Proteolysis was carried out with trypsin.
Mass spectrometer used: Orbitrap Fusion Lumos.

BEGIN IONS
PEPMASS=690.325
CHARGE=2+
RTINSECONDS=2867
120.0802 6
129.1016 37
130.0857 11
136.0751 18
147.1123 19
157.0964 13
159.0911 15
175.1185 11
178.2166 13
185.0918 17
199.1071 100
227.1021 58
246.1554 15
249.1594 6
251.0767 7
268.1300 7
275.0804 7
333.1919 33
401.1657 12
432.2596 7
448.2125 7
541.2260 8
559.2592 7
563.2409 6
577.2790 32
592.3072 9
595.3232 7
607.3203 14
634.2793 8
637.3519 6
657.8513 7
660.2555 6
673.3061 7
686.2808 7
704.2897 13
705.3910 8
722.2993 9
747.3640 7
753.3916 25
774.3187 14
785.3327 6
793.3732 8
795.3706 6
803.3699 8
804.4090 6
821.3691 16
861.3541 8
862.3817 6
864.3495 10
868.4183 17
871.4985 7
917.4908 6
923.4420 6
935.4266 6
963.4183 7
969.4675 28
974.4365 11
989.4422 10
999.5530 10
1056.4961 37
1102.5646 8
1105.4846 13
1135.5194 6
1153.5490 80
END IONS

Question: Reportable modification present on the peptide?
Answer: Modifications to report: none.

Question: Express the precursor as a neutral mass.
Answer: 1378.635 Da, which is the difference m/z − 1.00728 multiplied by 2.

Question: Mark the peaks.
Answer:
y1 147.1123
y2 333.1919
y3 432.2596
y4 595.3232
y6 753.3916
y7 868.4183
y8 969.4675
y9 1056.4961
y10 1153.5490
y10^2+ 577.2790
b2 227.1021
b8 785.3327
y1-H2O 129.1016
y1-NH3 130.0857
a2 199.1071
int PS-CO 157.0964
int PS 185.0918
int PSTD 401.1657
immonium Y 136.0751
immonium W 159.0911

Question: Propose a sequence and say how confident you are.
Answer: PEPSTDGTYVWK [almost certain]

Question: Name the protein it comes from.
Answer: Prenylcysteine oxidase 1 (PCYOX1, Q9UHG3), residues 395 to 406.

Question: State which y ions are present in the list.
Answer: y1, y2, y3, y4, y6, y7, y8, y9 and y10.